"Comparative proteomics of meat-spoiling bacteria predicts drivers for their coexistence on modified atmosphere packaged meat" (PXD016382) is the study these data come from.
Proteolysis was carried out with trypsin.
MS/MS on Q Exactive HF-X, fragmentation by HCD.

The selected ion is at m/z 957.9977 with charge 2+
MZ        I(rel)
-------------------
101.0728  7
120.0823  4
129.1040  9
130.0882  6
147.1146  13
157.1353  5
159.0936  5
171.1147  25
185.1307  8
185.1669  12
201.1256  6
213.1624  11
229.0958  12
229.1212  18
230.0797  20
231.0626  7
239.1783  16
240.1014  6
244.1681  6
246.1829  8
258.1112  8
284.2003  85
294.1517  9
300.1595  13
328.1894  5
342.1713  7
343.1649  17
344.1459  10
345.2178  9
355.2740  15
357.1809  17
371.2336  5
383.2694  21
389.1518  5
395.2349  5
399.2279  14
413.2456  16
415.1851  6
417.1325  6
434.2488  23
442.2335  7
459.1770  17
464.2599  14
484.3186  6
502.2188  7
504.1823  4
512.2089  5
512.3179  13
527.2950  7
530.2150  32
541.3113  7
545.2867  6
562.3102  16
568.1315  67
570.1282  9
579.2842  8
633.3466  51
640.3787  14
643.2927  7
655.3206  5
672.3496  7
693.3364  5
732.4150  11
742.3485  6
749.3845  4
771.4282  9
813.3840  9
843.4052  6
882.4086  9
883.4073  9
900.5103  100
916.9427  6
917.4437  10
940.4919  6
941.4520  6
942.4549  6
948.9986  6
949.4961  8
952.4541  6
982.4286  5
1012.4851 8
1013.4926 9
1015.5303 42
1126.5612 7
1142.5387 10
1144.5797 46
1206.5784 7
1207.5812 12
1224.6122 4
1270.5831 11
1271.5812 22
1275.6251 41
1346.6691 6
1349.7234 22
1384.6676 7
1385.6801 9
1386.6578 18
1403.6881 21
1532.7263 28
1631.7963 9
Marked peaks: 147.1146 is y1+ | 246.1829 is y2+ | 434.2488 is y4+ | 562.3102 is y5+ | 633.3466 is y6+ | 732.4150 is y7+ | 900.5103 is y9+ | 1015.5303 is y10+ | 1144.5797 is y11+ | 1275.6251 is y12+ | 1403.6881 is y13+ | 1532.7263 is y14+ | 1631.7963 is y15+ | 171.1147 is b2+ | 284.2003 is b3+ | 383.2694 is b4+ | 512.3179 is b5+ | 640.3787 is b6+ | 129.1040 is y1-H2O+ | 130.0882 is y1-NH3+ | 545.2867 is y5-NH3+ | 1126.5612 is y11-H2O+ | 1385.6801 is y13-H2O+ | 1386.6578 is y13-NH3+ | 693.3364 is y13-H2O++ | 355.2740 is a4+ | 484.3186 is a5+ | 948.9986 is prec-H2O++ | 157.1353 is int(AI-CO) | 185.1307 is int(AI) | 185.1669 is int(IV-CO) | 201.1256 is int(VE-CO) | 213.1624 is int(IV) | 229.1212 is int(VE) | 240.1014 is int(EQ-H2O) | 258.1112 is int(EQ) | 357.1809 is int(VEQ) | 389.1518 is int(EQM) | 413.2456 is int(AIVE) | 504.1823 is int(QMED) | 101.0728 is imm. Q | 949.4961 is prec-H2O++ M+1
Candidate sequences:
1) VAIVEQMEDPAVAQGMVK | 99%
Calculated mass: 1913.9591 Da; Error: +11.4 ppm; Explained intensity: 57%; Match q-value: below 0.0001; Protein match: DNA mismatch repair protein MutS (mutS, A0ABS7V3E0); Position in protein: 86-103; Taxon: Leuconostoc gelidum; Order not fixed by the main ion series: V1-A2, P10-A11, G15-M16